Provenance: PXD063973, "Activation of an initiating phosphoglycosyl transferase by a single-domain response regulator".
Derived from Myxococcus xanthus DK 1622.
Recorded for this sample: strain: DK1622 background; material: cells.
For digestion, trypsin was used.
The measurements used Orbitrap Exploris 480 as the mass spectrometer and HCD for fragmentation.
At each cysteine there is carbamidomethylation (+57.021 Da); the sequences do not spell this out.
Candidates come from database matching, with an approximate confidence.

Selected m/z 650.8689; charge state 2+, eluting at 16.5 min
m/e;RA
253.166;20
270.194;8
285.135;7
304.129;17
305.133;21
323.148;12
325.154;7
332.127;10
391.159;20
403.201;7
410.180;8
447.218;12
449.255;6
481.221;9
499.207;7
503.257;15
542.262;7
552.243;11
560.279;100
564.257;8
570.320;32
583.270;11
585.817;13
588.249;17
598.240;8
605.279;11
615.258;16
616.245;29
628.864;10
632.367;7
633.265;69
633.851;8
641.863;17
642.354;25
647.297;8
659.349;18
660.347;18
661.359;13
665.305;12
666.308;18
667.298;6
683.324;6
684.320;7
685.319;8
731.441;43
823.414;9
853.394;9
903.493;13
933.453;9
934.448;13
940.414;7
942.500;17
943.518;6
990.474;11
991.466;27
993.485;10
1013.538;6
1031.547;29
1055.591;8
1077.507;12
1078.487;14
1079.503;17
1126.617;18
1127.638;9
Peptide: IRQGDTLSAIAR
Certainty: high
PTMs: none
Chemical formula: C54H97N19O18
Calculated monoisotopic mass: 1299.7259 Da
Intensity explained: 22%
Backbone bonds with an ion: 6 of 11
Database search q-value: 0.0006
Species: Myxococcus xanthus
Order not fixed by the main ion series: I1-R2, G4-D5, T6-A9
Peak labels: 253.166 = b2-NH3 | 270.194 = b2 | 585.817 = y11-NH3++ | 641.863 = precursor-H2O++ | 642.354 = precursor-NH3++ | 731.441 = y7 | 903.493 = y9 | 942.500 = b9 | 1013.538 = y10-H2O | 1031.547 = y10 | 1055.591 = b10 | 1126.617 = b11